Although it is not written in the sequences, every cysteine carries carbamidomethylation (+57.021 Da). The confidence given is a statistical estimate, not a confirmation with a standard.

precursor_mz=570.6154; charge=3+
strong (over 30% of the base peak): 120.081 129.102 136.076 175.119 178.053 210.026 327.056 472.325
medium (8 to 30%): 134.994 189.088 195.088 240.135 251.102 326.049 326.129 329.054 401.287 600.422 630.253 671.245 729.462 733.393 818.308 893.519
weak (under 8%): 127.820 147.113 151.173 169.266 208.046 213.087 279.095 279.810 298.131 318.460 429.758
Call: MGHSEEFYEKALLR (prob. 99%)
Modifications: none
Formula: C76H116N20O23S
Monoisotopic mass: 1708.8243 Da
Error: +0.0 ppm
Explained intensity: 43%
Bond coverage: 8 of 13
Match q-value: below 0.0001
From protein: Ribosomal protein l7/l12-like protein (LtaPh_1401400, A0A640KCL6)
Taxon: Leishmania tarentolae
Fragment annotation:
ion	m/z
y1	175.119
y3	401.287
y4	472.325
y5	600.422
y6	729.462
b3	326.129
b6	671.245
b7	818.308
a3	298.131
internal GH	195.088
immonium F	120.081
immonium Y	136.076

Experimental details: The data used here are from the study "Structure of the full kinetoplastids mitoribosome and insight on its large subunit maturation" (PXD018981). The study covers Leishmania tarentolae and Trypanosoma cruzi cruzi. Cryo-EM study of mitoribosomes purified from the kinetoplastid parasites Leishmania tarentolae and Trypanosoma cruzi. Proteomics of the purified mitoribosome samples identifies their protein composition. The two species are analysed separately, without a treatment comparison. Proteolysis was carried out with trypsin. Instrument | Q Exactive.